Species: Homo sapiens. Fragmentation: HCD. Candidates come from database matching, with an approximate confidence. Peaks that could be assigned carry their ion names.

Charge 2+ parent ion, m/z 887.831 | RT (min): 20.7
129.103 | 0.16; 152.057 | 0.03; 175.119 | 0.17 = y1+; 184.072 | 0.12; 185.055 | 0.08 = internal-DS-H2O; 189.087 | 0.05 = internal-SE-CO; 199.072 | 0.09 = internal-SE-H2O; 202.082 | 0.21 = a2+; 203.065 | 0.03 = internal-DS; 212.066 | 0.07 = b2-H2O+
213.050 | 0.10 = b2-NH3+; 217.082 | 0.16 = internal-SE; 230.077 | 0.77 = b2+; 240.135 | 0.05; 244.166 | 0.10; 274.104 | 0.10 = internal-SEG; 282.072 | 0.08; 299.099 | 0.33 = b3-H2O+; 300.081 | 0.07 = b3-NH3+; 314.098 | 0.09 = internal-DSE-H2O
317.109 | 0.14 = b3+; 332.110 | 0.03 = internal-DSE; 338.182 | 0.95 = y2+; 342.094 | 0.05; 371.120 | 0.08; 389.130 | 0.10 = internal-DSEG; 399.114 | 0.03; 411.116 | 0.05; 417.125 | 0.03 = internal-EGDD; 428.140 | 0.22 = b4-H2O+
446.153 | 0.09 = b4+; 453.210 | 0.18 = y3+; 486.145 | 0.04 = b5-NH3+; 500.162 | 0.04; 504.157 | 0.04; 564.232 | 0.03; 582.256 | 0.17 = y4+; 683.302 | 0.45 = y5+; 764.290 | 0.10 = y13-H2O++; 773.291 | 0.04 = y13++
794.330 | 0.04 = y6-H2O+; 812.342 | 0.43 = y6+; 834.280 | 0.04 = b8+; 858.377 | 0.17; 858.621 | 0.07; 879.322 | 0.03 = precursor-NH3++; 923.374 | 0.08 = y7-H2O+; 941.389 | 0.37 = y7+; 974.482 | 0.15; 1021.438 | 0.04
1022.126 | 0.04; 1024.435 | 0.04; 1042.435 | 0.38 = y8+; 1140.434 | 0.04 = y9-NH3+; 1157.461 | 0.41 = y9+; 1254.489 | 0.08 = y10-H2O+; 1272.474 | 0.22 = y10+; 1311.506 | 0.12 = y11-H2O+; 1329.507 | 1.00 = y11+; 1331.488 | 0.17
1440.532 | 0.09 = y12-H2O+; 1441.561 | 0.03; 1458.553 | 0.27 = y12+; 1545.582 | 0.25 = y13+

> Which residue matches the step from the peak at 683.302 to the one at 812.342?
Measured gap 129.040 versus residue mass 129.043: a match to glutamate (E).

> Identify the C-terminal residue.
Residue: arginine (R).

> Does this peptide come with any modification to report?
Nope.

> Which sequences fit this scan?
  NDSEGDDTEETEDYR (prob. 99%)

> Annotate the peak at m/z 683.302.
The ion at m/z 683.302 is y5+, corresponding to the last 5 residues (TEDYR), charge 1+.

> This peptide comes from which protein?
Bcl-2-associated transcription factor 1 (BCLAF1, Q9NYF8), residues 395 to 409.

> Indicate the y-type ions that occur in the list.
y1, y2, y3, y4, y5, y6, y7, y8, y9, y10, y11, y12 and y13.